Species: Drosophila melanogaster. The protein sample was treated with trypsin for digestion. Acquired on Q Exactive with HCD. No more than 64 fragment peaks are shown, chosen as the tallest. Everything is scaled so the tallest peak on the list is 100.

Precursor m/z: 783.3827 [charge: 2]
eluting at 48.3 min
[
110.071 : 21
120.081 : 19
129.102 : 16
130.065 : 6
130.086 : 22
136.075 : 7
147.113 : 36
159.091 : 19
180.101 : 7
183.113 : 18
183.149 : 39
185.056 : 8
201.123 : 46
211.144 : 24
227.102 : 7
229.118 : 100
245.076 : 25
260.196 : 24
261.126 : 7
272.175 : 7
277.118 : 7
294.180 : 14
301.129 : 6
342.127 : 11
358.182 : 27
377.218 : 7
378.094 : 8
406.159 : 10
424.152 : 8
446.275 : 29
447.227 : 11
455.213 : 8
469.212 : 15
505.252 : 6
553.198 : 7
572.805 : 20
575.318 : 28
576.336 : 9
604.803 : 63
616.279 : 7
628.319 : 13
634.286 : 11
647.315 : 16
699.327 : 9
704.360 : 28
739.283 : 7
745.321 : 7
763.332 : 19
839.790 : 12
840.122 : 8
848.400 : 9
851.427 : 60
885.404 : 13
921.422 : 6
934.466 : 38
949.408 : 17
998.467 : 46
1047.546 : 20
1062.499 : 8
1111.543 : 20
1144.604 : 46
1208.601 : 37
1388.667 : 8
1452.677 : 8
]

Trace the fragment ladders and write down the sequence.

With m/z 783.3827 and charge 2+, the precursor has a neutral mass of 1564.751 Da.

y ions in order from the C-terminus, measured from water plus a proton (19.018):
y1 147.113: +128.095 = K
y2 260.196: +113.083 = L/I
y3 446.275: +186.079 = W
y4 575.318: +129.043 = E
y5 704.360: +129.042 = E
y6 851.427: +147.067 = F
y7 998.467: +147.040 = M(+15.99)
y8 1111.543: +113.076 = L/I
y9 1208.601: +97.058 = P
y11 1452.677: +244.076 = a mass that would fit D + E, or M(+15.99) + P
Mass difference, last y ion to MH+: 113.08 = L/I

b ladder from the N-terminus, baseline proton = 1.007:
b2 229.118: +228.111 = a mass that would fit D + L/I, or E + V, or M + P
b4 455.213: +226.095 = a mass that would fit E + P

Across the two ladders, b 229.118 to the complement of y 1452.677: 115.03 = D
Across the two ladders, b 229.118 to the complement of y 1208.601: 129.05 = E

IDEPLM(ox)FEEWIK is the matched peptide, and its calculated mass is 1564.748 Da. Note that the steps do not separate L from I.

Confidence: 0.99
Identified fragments:
  120.081 F immonium
  129.102 y1-H2O
  130.086 y1-NH3
  147.113 y1
  159.091 W immonium
  183.149 PL-CO internal
  201.123 a2
  211.144 PL internal
  227.102 EP internal
  229.118 b2
  245.076 DE internal
  260.196 y2
  261.126 LM(ox) internal
  277.118 FE internal
  342.127 DEP internal
  358.182 PLM(ox) internal
  406.159 FEE internal
  424.152 M(ox)FE internal
  446.275 y3
  455.213 b4
  553.198 M(ox)FEE internal
  572.805 y9-CH4SO^2
  575.318 y4
  604.803 y9^2
  634.286 PLM(ox)FE internal
  704.360 y5
  763.332 PLM(ox)FEE internal
  851.427 y6
  934.466 y7-CH4SO
  998.467 y7
  1047.546 y8-CH4SO
  1111.543 y8
  1144.604 y9-CH4SO
  1208.601 y9
  1388.667 y11-CH4SO
  1452.677 y11